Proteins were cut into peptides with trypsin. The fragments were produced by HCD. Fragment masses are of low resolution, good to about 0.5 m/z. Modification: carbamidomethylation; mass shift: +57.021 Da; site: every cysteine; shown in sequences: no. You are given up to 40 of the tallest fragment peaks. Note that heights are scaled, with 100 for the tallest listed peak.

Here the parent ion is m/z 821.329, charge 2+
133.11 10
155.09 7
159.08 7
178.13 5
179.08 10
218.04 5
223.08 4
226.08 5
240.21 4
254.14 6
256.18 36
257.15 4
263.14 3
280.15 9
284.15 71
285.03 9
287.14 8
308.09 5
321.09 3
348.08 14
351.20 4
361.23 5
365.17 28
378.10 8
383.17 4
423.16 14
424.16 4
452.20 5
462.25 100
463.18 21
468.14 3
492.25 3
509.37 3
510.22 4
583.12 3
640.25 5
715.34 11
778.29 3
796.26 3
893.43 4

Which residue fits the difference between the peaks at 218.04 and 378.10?
The spacing of 160.06 matches cysteine (C) with carbamidomethylation, whose residue mass is 160.03.

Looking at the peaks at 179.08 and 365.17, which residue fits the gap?
Gap: 186.09 | Match: tryptophan (W) | Residue mass: 186.08

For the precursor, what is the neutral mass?
1640.643 Da, from (m/z − 1.00728) × 2.

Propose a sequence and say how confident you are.
- GCCFDSSIPGVPWC (99%)

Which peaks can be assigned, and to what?
* 159.08 = imm W
* 179.08 = y1
* 218.04 = b2
* 348.08 = y2-NH3
* 365.17 = y2
* 378.10 = b3
* 462.25 = y3
* 463.18 = y3 13C
* 640.25 = b5
* 715.34 = y6
* 796.26 = b7-H2O

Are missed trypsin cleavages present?
The peptide contains none.

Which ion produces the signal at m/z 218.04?
It is b2 at m/z 218.04: the first 2 residues (GC), charge 1+.

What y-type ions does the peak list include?
y1, y2, y3 and y6.

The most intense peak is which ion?
You are looking at y3 at m/z 462.25, which corresponds to the last 3 residues (PWC), charge 1+.